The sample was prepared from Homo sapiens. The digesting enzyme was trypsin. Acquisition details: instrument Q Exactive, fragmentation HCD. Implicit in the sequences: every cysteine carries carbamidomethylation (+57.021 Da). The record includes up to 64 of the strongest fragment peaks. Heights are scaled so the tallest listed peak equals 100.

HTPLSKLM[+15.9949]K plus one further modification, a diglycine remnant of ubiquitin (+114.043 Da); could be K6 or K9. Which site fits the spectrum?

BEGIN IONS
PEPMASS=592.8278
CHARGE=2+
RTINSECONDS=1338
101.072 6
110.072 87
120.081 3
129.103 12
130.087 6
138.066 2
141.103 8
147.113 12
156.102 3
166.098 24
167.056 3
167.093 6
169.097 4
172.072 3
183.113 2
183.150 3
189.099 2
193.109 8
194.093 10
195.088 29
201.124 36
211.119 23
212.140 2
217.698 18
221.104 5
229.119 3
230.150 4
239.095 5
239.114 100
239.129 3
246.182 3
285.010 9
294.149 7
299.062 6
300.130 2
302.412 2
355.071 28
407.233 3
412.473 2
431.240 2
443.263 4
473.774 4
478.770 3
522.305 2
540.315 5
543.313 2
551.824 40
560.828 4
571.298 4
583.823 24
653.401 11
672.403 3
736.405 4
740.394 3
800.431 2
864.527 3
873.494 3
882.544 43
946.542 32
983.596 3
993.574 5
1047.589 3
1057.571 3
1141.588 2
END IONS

K6 accounts for y_1 at 147.113, y_2 at 294.149 and y_3 at 407.233, which K9 cannot do. HTPLSK[+114.0429]LM[+15.9949]K, with K6 as the site.

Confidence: 0.99
Labelled peaks: 110.072: H immonium; 129.103: y_1-H2O; 130.087: y_1-NH3; 147.113: y_1; 183.113: internal LS-H2O; 201.124: internal LS; 211.119: a_2; 221.104: b_2-H2O; 230.150: y_2-CH4SO; 239.114: b_2; 294.149: y_2; 407.233: y_3; 431.240: b_4-H2O; 443.263: internal LSK[+114.0429]; 473.774: y_7²⁺; 540.315: internal PLSK[+114.0429]; 560.828: p-CH4SO²⁺; 583.823: p-H2O²⁺; 653.401: internal PLSK[+114.0429]L; 672.403: y_5-CH4SO; 736.405: y_5; 800.431: internal PLSK[+114.0429]LM[+15.9949]; 873.494: b_7-H2O; 882.544: y_7-CH4SO; 946.542: y_7; 983.596: y_8-CH4SO; 1047.589: y_8